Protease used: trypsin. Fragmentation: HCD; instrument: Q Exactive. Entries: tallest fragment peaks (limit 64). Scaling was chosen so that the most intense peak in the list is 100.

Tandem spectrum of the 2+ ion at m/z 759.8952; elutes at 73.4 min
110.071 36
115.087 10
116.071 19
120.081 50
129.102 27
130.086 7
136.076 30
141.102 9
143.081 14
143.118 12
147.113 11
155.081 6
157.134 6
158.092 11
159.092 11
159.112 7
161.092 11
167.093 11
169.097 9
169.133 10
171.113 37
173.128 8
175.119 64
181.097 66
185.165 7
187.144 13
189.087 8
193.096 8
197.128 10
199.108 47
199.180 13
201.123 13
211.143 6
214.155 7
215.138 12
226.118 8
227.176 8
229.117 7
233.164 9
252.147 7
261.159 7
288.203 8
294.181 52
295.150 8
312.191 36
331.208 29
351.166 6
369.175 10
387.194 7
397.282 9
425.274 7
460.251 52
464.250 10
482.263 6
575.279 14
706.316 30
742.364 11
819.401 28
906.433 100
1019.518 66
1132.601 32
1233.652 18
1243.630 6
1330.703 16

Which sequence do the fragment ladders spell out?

The precursor sits at m/z 759.8952 with charge 2+, so the neutral mass is 1517.776 Da.

y series from the C-terminal end, starting value H2O + H+ (19.018):
y1 175.119: +156.101 = R
y 331.208: +156.089 = a gap, perhaps R, or G + V
y 460.251: +129.043 = E
y 575.279: +115.028 = D
y 706.316: +131.037 = M
y 819.401: +113.085 = L/I
y 906.433: +87.032 = S
y 1019.518: +113.085 = L/I
y 1132.601: +113.083 = L/I
y 1233.652: +101.051 = T
y 1330.703: +97.051 = P
Spacing between the final y ion and MH+: 188.08 = a gap, perhaps G + M, or S + T

Sequence with mass gaps: [188.08 Da]PTLLSLMDE[156.089 Da]R. Leu and Ile weigh the same, so both are written L.

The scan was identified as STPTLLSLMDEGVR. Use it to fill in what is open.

The gap of 188.08 is ST, calculated 188.080.
The gap of 156.089 is GV, calculated 156.090.
Calculated mass 1517.776 Da; observed 1517.776 Da.

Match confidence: 0.99
Identified fragments: 158.09 [y1-NH3], 161.09 [a2], 171.11 [int. TP-CO], 173.13 [int. LS-CO], 175.12 [y1], 181.10 [int. TP-H2O], 187.14 [int. TL-CO], 189.09 [b2], 197.13 [int. TL-H2O], 199.11 [int. TP], 199.18 [int. LL-CO], 201.12 [int. LS], 215.14 [int. TL], 227.18 [int. LL], 294.18 [int. PTL-H2O], 312.19 [int. PTL], 331.21 [y3], 369.18 [b4-H2O], 425.27 [int. PTLL], 460.25 [y4], 482.26 [b5-H2O], 575.28 [y5], 706.32 [y6], 819.40 [y7], 906.43 [y8], 1019.52 [y9], 1132.60 [y10], 1233.65 [y11], 1330.70 [y12]